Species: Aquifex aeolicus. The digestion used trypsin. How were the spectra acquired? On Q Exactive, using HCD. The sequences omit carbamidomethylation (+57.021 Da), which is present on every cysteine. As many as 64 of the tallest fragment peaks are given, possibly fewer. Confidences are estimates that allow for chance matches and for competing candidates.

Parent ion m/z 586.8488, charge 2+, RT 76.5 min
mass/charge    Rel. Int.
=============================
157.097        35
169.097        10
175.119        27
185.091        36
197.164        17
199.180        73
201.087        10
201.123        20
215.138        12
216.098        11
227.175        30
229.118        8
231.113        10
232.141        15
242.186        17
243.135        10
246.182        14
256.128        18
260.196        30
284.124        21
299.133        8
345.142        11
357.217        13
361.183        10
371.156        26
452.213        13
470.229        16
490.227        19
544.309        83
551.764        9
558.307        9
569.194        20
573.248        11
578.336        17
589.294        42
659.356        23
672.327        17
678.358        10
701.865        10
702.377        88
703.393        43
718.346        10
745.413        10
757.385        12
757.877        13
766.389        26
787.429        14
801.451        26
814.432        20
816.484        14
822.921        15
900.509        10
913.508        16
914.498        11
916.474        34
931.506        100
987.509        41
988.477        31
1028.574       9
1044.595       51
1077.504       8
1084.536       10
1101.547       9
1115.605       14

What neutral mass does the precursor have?
That works out to 1171.683 Da: (m/z − 1.00728) × 2.

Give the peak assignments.
260.196 (y2 +LK) | 703.393 (y6) | 816.484 (y7 +I) | 931.506 (y8 +D) | 1044.595 (y9 +I) | 242.186 (b2 +KI) | 357.217 (b3 +D) | 814.432 (b7) | 913.508 (b8 +V) | 914.498 (y8-NH3) | 578.336 (precursor-NH3^2+) | 345.142 (int(TNE))

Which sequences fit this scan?
KIDITNEVLK (confidence 0.99)
Probably mixed in: ILESAESQLKDPSNVK (3+, m/z 586.65): 227.175 (b2) | 246.182 (y2) | 544.309 (y5) | 787.429 (y7) | 1028.574 (y9) | 1115.605 (y10)